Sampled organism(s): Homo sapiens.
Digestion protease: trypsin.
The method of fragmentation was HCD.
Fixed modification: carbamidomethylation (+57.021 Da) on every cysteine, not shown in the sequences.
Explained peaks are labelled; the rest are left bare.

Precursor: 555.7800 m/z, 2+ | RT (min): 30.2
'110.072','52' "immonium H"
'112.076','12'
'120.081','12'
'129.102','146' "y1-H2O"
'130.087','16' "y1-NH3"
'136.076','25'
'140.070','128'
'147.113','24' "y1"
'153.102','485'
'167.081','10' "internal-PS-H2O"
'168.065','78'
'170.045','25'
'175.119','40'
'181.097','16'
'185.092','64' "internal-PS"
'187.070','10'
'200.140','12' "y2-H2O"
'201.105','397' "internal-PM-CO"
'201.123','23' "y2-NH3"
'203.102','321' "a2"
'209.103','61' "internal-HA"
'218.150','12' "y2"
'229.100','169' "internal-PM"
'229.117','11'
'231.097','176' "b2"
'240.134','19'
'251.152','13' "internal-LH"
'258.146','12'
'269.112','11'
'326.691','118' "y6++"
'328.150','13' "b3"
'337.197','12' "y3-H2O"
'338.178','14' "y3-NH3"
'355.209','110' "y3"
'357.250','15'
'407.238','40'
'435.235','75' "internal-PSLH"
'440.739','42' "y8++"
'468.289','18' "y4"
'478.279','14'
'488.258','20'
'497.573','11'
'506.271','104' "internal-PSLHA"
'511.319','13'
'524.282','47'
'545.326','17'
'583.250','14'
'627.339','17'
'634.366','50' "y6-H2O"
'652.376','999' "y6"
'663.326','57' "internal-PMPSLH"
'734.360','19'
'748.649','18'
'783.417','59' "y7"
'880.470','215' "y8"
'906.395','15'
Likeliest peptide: TEPMPSLHAK - 90%
Elemental formula: C48H79N13O15S; Monoisotopic mass: 1109.5539 Da; Precursor mass error: -7.6 ppm; Bonds covered: 7 of 9; Protein: AF4/FMR2 family member 1 (AFF1, P51825); Location: 140-149; Organism: Homo sapiens; Residues whose order the peaks leave open: T1-E2, P5-S6